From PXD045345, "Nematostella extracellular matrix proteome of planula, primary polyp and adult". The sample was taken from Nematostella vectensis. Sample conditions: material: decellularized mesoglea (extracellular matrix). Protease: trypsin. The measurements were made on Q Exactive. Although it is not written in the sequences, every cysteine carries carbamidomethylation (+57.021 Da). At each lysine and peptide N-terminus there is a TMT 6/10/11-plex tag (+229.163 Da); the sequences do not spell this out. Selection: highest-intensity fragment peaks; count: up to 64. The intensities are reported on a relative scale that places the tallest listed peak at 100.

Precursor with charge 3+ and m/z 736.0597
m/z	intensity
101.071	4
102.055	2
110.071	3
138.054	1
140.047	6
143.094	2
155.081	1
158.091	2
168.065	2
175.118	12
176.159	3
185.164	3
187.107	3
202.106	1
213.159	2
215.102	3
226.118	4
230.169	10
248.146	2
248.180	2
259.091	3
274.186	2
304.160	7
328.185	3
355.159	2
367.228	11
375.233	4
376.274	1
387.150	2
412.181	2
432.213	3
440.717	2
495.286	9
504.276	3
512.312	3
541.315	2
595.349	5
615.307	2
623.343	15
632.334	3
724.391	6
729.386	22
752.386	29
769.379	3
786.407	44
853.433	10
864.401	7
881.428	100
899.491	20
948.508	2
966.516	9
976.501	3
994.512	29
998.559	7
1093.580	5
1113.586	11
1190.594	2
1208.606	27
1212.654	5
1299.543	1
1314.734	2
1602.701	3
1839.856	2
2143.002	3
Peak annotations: {"175.118": "y1 +R", "274.186": "y2 +V", "375.233": "y3 +T", "504.276": "y4 +E", "632.334": "y5 +Q", "729.386": "y6 +P", "786.407": "y7 +G", "899.491": "y8 +I", "998.559": "y9 +V", "1113.586": "y10 +D", "1212.654": "y11 +V", "367.228": "b1 +H", "495.286": "b2 +Q", "248.146": "b2 2+", "623.343": "b3 +Q", "752.386": "b4 +E", "881.428": "b5 +E", "994.512": "b6 +I", "1093.580": "b7 +V", "1208.606": "b8 +D", "158.091": "y1-NH3", "615.307": "y5-NH3", "769.379": "y7-NH3", "864.401": "b5-NH3", "432.213": "b5-H2O 2+", "976.501": "b6-H2O", "1190.594": "b8-H2O", "595.349": "a3", "724.391": "a4", "853.433": "a5", "966.516": "a6", "155.081": "int(GP)", "185.164": "int(IV-CO)", "187.107": "int(VD-CO)", "213.159": "int(IV)", "215.102": "int(VD)", "226.118": "int(PQ)", "259.091": "int(EE)", "328.185": "int(IVD)", "355.159": "int(PQE)", "387.150": "int(QEE)", "412.181": "int(GPQE)", "101.071": "imm Q", "102.055": "imm E", "110.071": "imm H", "230.169": "intact tag"}
Candidates, best first:
- HQQEEIVDVIGPQETVR (secure)
PTMs: only the fixed ones
Molecular formula: C92[13C]4H157N26[15N]O32
Theoretical neutral mass: 2205.1593 Da
Precursor mass error: -0.9 ppm
Matched intensity: 91%
Bonds covered: 16 of 16
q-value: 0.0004
Source protein: Cyclosome subunit 8 (NEMVEDRAFT_v1g204335, A7RZ67)
Taxon: Nematostella vectensis
Neutral mass: 2205.157 Da